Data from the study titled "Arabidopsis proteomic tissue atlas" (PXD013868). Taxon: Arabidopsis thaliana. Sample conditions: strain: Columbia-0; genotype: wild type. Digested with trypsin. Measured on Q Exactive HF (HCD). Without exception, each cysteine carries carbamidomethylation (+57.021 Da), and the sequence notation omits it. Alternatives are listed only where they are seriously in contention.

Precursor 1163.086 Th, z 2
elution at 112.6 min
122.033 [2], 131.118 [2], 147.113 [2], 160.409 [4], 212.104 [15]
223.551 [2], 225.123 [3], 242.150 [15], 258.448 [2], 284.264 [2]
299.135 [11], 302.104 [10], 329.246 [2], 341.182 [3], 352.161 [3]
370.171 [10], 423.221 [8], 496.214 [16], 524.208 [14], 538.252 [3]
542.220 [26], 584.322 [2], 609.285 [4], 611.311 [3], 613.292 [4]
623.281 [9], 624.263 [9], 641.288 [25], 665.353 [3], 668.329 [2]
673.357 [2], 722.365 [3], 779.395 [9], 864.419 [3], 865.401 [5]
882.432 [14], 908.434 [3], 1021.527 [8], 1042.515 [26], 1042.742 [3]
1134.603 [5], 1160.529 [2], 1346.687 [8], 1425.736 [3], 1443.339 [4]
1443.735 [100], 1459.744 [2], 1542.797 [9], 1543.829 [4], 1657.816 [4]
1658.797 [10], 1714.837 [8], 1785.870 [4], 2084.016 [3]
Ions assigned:
147.11	y1 +K
423.22	y3 +FE
538.25	y4 +D
609.29	y5 +A
722.37	y6 +L
779.40	y7 +G
908.43	y8 +E
1021.53	y9 +L
1134.60	y10 +L
1346.69	y12 +PD
1443.74	y13 +P
1542.80	y14 +V
1657.82	y15 +D
1714.84	y16 +G
1785.87	y17 +A
2084.02	y20 +PNS
1042.52	y20++
242.15	b2 +LQ
611.31	b6
668.33	b7 +G
882.43	b9 +DV
1425.74	y13-H2O
225.12	b2-NH3
864.42	b9-H2O
865.40	b9-NH3
212.10	int PN
299.14	int PNS
370.17	int PNSA
542.22	int PNSAGD
665.35	int PPDLLE
Peptide matches:
1. LQPNSAGDVPPDLLEGLADFEK | 0.99
PTMs: none
Formula: C103H161N25O36
Intensity explained: 70%
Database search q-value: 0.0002
Precursor neutral mass: 2324.157 Da